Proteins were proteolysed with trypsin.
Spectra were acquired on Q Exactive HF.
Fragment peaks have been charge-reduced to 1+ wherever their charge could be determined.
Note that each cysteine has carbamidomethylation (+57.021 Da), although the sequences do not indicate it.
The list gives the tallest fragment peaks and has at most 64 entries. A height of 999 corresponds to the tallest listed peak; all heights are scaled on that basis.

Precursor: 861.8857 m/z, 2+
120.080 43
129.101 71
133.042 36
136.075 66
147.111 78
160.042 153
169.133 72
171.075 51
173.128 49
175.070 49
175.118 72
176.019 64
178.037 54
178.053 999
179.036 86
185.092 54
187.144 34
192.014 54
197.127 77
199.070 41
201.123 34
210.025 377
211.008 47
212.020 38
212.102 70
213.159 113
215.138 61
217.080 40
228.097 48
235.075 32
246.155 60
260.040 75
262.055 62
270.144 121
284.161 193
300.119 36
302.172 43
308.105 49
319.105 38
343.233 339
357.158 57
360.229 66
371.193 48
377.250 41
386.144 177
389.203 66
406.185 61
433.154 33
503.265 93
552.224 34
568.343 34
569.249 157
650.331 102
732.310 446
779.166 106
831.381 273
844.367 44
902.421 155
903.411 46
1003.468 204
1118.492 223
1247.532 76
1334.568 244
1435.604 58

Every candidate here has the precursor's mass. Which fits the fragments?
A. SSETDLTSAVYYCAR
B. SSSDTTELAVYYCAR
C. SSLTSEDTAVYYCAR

Answer: C

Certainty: confident
Fragment matches:
732.31 → y5
831.38 → y6
1334.57 → y11
1118.49 → y9
1003.47 → y8
284.16 → internal SLT-18
569.25 → y4
902.42 → y7
270.14 → b3-18
1247.53 → y10
175.12 → y1
389.20 → b4
136.08 → Imm-Y
406.19 → y3
246.16 → y2
1435.60 → y12
175.07 → b2
371.19 → b4-18
302.17 → internal SLT
133.04 → Imm-C(cam)
552.22 → y4-17
433.15 → internal TSED